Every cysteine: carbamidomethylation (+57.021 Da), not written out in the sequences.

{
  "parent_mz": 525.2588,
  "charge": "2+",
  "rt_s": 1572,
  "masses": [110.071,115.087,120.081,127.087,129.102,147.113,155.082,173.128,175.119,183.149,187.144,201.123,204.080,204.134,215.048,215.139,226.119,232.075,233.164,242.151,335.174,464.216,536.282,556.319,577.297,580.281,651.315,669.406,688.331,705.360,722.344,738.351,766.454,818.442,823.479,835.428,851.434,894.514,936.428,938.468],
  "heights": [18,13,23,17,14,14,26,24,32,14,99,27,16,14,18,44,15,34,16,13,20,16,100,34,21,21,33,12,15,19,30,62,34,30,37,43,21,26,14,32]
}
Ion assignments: y1+ 147.11, y2+ 204.13, y3+ 335.17, y4+ 464.22, y5+ 577.30, y6+ 705.36, y7+ 818.44, b2+ 232.08, y1-H2O+ 129.10, y6-NH3+ 688.33, a2+ 204.08
What it could be: {"ACLQIEMGK": "99%"}
Modified residues: only the fixed ones
Elemental formula: C43H76N12O14S2
Matched intensity: 19%
Cleavages seen: 7 of 8
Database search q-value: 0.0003
Protein match: Lamin-B2 (LMNB2, F1MJI7)
Location: 119-127
Species: Bos taurus
Observed mass: 1048.503 Da

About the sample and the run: Sample from Bos taurus. The sample: strain: Holstein; material: rumen epithelium. Protein digestion was performed with trypsin. These are HCD spectra acquired on Q Exactive HF.